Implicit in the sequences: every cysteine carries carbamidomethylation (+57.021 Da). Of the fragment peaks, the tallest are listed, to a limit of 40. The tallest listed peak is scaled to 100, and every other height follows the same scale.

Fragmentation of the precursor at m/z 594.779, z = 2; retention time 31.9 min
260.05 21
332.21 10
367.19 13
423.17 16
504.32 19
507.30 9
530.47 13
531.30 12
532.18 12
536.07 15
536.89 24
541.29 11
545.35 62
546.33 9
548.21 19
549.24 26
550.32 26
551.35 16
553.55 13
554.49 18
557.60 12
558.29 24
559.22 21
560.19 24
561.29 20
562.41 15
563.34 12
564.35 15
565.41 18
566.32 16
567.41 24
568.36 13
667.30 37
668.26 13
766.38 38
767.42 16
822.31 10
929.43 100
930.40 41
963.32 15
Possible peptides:
  VCYVYHGYK	0.99
PTMs: only the fixed ones
Monoisotopic mass: 1187.5434 Da
Backbone bonds with an ion: 5 of 8
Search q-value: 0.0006
Peaks accounted for: {"b2": 260.05, "y3": 367.19, "b3": 423.17, "y4 or b4-H2O": 504.32, "y8(2+)": 545.35, "y5": 667.30, "y5 13C": 668.26, "y6": 766.38, "y6 13C": 767.42, "b6": 822.31, "y7": 929.43, "y7 13C": 930.40}

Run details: The sample was taken from Trypanosoma cruzi Dm28c. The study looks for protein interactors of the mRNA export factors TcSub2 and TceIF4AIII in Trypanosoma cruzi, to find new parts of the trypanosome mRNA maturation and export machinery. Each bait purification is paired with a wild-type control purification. Experimental condition: strain: Dm28c; treatment: pull-down bait TcSub2. The enzyme used for digestion was trypsin. The data come from LTQ Orbitrap XL ETD. Expect fragment mass errors of up to 0.5 m/z.